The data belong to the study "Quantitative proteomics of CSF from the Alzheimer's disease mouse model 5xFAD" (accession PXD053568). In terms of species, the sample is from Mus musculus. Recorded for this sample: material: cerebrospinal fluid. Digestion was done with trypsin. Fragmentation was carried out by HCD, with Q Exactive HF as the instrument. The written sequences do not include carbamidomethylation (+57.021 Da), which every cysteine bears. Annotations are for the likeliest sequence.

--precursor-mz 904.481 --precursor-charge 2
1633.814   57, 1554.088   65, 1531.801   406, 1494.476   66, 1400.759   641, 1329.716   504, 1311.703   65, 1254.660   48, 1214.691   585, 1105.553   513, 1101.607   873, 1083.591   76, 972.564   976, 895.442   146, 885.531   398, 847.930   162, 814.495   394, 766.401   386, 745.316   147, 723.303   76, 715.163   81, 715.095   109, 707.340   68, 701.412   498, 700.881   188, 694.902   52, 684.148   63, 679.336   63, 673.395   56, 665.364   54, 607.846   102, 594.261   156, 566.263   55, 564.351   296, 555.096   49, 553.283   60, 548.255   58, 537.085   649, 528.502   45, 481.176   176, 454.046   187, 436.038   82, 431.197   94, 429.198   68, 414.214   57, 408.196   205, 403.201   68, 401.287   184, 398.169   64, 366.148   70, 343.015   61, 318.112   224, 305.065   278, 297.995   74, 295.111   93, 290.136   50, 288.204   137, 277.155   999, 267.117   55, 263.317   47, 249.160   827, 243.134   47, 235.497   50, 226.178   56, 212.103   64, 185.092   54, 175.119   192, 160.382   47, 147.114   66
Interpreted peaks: 277.155: b2+, 972.564: y8+, 1101.607: y9+, 249.160: a2+, 1400.759: y12+, 1214.691: y10+, 1329.716: y11+, 701.412: y5+, 1531.801: y13+, 885.531: y7+, 814.495: y6+, 766.401: y13++, 564.351: y4+, 318.112: internal MAD, 408.196: b3+, 175.119: y1+, 700.881: y12++, 401.287: y3+, 481.176: internal YMAD, 847.930: y14++, 594.261: b5+, 288.204: y2+, 607.846: y10++, 431.197: internal MADL, 295.111: internal YM, 1083.591: y9-H2O+, 366.148: internal YMA, 707.340: b6+, 429.198: internal ADLE, 1311.703: y11-H2O+, 414.214: internal LHY, 566.263: a5+, 267.117: internal YM-CO, 665.364: y11++, 243.134: internal LE
Top hit: IYMADLESALHYILR (almost certain, 99%)
Mods: none; Molecular formula: C83H130N20O23S; Monoisotopic mass: 1806.9338 Da; Explained intensity: 74%; Bond coverage: 14 of 14; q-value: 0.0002; Species: Mus musculus; Measured neutral mass: 1806.947 Da